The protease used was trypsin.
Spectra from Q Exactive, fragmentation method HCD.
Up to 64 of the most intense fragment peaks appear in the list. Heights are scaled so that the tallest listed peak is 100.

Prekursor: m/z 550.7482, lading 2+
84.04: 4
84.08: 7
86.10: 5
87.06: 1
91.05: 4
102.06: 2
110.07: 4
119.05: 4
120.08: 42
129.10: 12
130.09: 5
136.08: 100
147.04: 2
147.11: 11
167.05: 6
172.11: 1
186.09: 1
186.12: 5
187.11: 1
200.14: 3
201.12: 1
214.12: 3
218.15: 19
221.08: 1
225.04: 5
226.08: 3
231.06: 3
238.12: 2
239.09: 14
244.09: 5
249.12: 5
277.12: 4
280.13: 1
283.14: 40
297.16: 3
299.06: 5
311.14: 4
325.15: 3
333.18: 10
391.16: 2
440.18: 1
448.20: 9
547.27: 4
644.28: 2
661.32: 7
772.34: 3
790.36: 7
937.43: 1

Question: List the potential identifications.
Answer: YFENVDDAK
How sure: confident, 99%

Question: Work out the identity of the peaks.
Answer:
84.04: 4 [immonium E-H2O]
84.08: 7 [immonium K-NH3]
86.10: 5 [?]
87.06: 1 [immonium N]
91.05: 4 [?]
102.06: 2 [immonium E]
110.07: 4 [?]
119.05: 4 [?]
120.08: 42 [immonium F]
129.10: 12 [y1-H2O]
130.09: 5 [y1-NH3]
136.08: 100 [immonium Y]
147.04: 2 [?]
147.11: 11 [y1]
167.05: 6 [?]
172.11: 1 [?]
186.09: 1 [?]
186.12: 5 [int NV-CO]
187.11: 1 [?]
200.14: 3 [y2-H2O]
201.12: 1 [y2-NH3]
214.12: 3 [int NV]
218.15: 19 [y2]
221.08: 1 [?]
225.04: 5 [?]
226.08: 3 [int EN-H2O]
231.06: 3 [int DD]
238.12: 2 [?]
239.09: 14 [?]
244.09: 5 [int EN]
249.12: 5 [int FE-CO]
277.12: 4 [int FE]
280.13: 1 [?]
283.14: 40 [a2]
297.16: 3 [?]
299.06: 5 [?]
311.14: 4 [b2]
325.15: 3 [?]
333.18: 10 [y3]
391.16: 2 [int FEN]
440.18: 1 [b3]
448.20: 9 [y4]
547.27: 4 [y5]
644.28: 2 [y6-NH3]
661.32: 7 [y6]
772.34: 3 [y7-H2O]
790.36: 7 [y7]
937.43: 1 [y8]

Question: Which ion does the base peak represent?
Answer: mz=136.08; ion=immonium Y; description=the immonium ion of tyrosine

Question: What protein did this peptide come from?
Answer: Transformer-2 protein homolog beta (TRA2B, P62995), residues 165 to 173.

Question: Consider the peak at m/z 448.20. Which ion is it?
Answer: The annotation at m/z 448.20 is y4, which stands for the last 4 residues (DDAK), charge 1+.